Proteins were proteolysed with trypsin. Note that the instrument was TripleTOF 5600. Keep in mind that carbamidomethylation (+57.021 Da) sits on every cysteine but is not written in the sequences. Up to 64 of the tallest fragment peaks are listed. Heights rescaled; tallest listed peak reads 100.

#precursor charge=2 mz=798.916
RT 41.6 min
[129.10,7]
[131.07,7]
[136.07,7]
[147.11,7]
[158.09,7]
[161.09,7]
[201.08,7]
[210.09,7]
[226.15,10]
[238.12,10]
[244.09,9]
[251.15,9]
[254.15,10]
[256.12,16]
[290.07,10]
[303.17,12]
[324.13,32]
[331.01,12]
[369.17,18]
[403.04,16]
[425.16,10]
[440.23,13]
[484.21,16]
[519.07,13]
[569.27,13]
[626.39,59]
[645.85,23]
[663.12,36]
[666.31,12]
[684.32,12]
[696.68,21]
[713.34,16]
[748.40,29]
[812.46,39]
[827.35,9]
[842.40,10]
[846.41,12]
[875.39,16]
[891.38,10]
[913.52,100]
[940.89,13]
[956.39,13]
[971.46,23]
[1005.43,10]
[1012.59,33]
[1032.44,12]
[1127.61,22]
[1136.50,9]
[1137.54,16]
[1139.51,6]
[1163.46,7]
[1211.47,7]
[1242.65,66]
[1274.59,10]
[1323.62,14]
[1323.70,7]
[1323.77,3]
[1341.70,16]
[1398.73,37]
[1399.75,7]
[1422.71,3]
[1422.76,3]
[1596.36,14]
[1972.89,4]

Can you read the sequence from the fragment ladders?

Since the precursor at m/z 798.916 has charge 2+, its neutral mass is 1595.817 Da.

Reading from the C-terminal end, the y series starts at water plus a proton (19.018):
y? 626.39: +607.37 = unidentified residues
y? 812.46: +186.07 = a gap that may be W, or A + D, or E + G (this step gives no order)
y? 913.52: +101.06 = T
y? 1012.59: +99.07 = V
y? 1127.61: +115.02 = D
y? 1242.65: +115.04 = D
y? 1341.70: +99.05 = V
y? 1398.73: +57.03 = G
Whole peptide (MH+) minus the last y ion: 198.09 = a gap that may be P + T (this step gives no order)

b series, read from the N-terminus, starting from a proton (1.007):
b? 256.12: +255.11 = unidentified residues
b? 684.32: +428.20 = unidentified residues
b? 842.40: +158.08 = a gap that may be A + S, or G + T (this step gives no order)
b? 1422.71: +580.31 = unidentified residues
Mass difference, last b ion to MH+ minus H2O: 156.10 = R

Joining the ladders at b 842.40 and y 812.46: 57.03 = G
Joining the ladders at b 842.40 and y 626.39: 129.04 = E
Joining the ladders at b 1422.71 and y 626.39: 451.27 = unidentified residues

Putting the steps together: {198.09}GVDDVTGE{451.27}R. This is not a full sequence.

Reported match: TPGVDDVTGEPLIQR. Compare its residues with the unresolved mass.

198.09: TP, 198.100 by calculation
451.27: PLIQ, 451.279 by calculation
Its calculated mass is 1595.816 Da, and the precursor gives 1595.817.

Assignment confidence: very strong
Peak labels: 626.39: y(5), 812.46: y(7), 913.52: y(8), 1012.59: y(9), 1127.61: y(10), 1242.65: y(11), 1341.70: y(12), 1398.73: y(13), 748.40: y(14)²⁺, 256.12: b(3), 684.32: b(7), 842.40: b(9), 1422.71: b(14), 1323.70: y(12)-H2O, 238.12: b(3)-H2O, 666.31: b(7)-H2O, 254.15: PGV internal, 484.21: PGVDD internal